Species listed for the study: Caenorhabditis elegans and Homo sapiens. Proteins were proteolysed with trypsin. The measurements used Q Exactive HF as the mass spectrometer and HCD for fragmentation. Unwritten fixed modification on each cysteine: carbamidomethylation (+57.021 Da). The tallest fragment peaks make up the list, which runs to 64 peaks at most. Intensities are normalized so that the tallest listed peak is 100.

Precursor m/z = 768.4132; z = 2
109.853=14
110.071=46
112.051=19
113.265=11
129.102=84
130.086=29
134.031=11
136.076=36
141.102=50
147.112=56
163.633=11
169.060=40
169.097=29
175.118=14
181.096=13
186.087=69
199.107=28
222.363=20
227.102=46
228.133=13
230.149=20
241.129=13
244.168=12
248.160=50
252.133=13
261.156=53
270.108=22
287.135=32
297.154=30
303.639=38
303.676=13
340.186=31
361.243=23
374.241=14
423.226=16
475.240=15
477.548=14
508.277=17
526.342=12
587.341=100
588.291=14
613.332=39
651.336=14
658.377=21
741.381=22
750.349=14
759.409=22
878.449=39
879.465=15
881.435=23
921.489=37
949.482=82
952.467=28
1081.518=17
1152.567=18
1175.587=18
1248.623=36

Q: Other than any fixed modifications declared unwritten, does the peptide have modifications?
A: No modifications to list.

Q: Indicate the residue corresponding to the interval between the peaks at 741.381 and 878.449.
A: Gap 137.068: histidine (H), residue mass 137.059.

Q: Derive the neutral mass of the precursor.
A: 1534.812 Da, the result of (m/z minus 1.00728) times 2.

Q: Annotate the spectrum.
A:
147.112  y1 +K
248.160  y2 +T
361.243  y3 +L
587.341  y5 +PE
658.377  y6 +A
613.332  b5
741.381  b7 +GA
878.449  b8 +H
949.482  b9 +A
475.240  b9²⁺
1175.587  b11 +PE
588.291  b11²⁺
129.102  y1-H2O
130.086  y1-NH3
230.149  y2-H2O
921.489  a9
759.409  p-H2O²⁺
340.186  int(PEL)
110.071  imm(H)

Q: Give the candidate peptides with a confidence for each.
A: IDRLDGAHAPELTK
ID confidence: high, 99%
Probable second peptide in the scan: GQTPAQAETNYLNK/2 at m/z 767.88, with b2 186.087, y2 261.156, b3 287.135, y3 374.241, y7 881.435, y8 952.467, y11 1248.623